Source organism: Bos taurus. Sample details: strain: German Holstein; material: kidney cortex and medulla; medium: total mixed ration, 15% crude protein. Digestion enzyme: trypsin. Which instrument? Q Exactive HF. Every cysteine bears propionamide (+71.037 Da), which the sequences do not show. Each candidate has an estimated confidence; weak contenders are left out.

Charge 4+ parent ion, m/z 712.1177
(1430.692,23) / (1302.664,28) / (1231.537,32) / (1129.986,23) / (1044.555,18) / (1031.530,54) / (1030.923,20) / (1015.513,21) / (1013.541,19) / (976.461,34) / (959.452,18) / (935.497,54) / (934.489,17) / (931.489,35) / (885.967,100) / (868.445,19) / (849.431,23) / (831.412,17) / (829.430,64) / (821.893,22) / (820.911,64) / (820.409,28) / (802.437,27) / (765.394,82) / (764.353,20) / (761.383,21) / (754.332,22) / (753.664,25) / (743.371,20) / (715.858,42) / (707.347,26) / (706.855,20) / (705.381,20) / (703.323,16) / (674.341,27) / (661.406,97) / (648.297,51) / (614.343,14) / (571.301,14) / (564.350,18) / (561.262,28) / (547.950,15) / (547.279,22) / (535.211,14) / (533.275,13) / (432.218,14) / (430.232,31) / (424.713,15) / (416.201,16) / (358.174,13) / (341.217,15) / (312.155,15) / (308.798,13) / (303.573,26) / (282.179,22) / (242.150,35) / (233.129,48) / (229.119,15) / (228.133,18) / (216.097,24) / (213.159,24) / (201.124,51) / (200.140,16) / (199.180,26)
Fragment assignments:
ion	m/z
QV-CO internal	200.140
b2	201.124
VL internal	213.159
SQ internal	216.097
QV internal	228.133
DI internal	229.119
LQ internal	242.150
b3-NH3	312.155
QVL internal	341.217
y3	432.218
b5	533.275
y4	561.262
b6	648.297
y5	674.341
y11-H2O 2+	706.855
y11-NH3 2+	707.347
y11 2+	715.858
b7-H2O	743.371
b7	761.383
y12 2+	765.394
y6	802.437
y13-H2O 2+	820.409
y13-NH3 2+	820.911
y13 2+	829.430
y14 2+	885.967
y7	931.489
y15 2+	935.497
b9-NH3	959.452
b9	976.461
y8	1044.555
y10	1302.664
y11	1430.692
Interpretation: ISQGFDISQVLQVQEELEKLEQER
How sure: 0.99
Molecular formula: C123H201N33O44
Theoretical neutral mass: 2844.4505 Da
Precursor mass error: -3.1 ppm
Intensity explained: 57%
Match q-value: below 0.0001
Protein match: Solute carrier family 12 member 1 (SLC12A1, A0AAA9RWL3)
Organism: Bos taurus
Neutral mass: 2844.442 Da